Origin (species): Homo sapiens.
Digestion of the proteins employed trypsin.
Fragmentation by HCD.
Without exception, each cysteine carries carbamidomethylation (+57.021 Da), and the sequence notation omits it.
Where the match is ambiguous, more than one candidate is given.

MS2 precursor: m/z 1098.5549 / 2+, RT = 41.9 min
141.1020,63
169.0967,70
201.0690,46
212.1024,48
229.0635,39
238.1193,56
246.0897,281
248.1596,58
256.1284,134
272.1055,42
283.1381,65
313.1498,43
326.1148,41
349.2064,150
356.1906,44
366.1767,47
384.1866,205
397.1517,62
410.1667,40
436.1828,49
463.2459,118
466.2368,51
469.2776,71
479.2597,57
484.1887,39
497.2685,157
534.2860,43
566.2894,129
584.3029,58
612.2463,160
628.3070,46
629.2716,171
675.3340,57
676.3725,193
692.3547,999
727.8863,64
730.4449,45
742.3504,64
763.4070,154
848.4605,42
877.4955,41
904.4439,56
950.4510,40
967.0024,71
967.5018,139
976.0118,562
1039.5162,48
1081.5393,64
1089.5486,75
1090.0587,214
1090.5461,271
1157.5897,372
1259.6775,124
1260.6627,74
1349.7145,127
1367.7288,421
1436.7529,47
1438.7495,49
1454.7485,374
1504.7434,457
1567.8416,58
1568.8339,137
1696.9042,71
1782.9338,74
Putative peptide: MNPASGALSPLPRPN(+0.98)GTANTTK
Est. probability: 0.99
Lower-ranked matches: -
Monoisotopic mass: 2195.1005 Da
Precursor error: -2.4 ppm
Matched intensity: 79%
Bond coverage: 13 of 21
Source protein: AMMECR1-like protein (AMMECR1L, Q6DCA0)
Location: 79-100
Species: Homo sapiens
Order taken from the database: M1-N2, P3-A4, G6-A7, P10-L11, P12-R13, P14-N15, G16-T17, T21-K22
Marked peaks: 692.3547 -> y7, 976.0118 -> y20 2+, 1504.7434 -> b15, 1367.7288 -> y13, 1454.7485 -> y14, 1157.5897 -> y11, 246.0897 -> b2, 1090.0587 -> precursor-NH3 2+, 384.1866 -> int PASGA, 676.3725 -> int PLPRPN(+0.98), 629.2716 -> b7, 612.2463 -> b7-NH3, 497.2685 -> int PASGAL, 349.2064 -> y3, 967.5018 -> y20-NH3 2+, 256.1284 -> int PAS, 1349.7145 -> y13-H2O, 463.2459 -> y4, 1089.5486 -> precursor-H2O 2+, 1782.9338 -> y18, 967.0024 -> y20-H2O 2+, 169.0967 -> int PA, 283.1381 -> int NPA, 742.3504 -> b8, 727.8863 -> y14 2+, 141.1020 -> int PA-CO, 397.1517 -> b4-NH3, 1567.8416 -> y15, 248.1596 -> y2, 675.3340 -> y7-NH3, 238.1193 -> int PAS-H2O, 904.4439 -> y9, 466.2368 -> int PRPN(+0.98), 1039.5162 -> b11, 212.1024 -> int NP, 1436.7529 -> y14-H2O, 534.2860 -> y5, 313.1498 -> int PASG, 848.4605 -> y17 2+, 326.1148 -> b3-NH3, 484.1887 -> b5-NH3, 229.0635 -> b2-NH3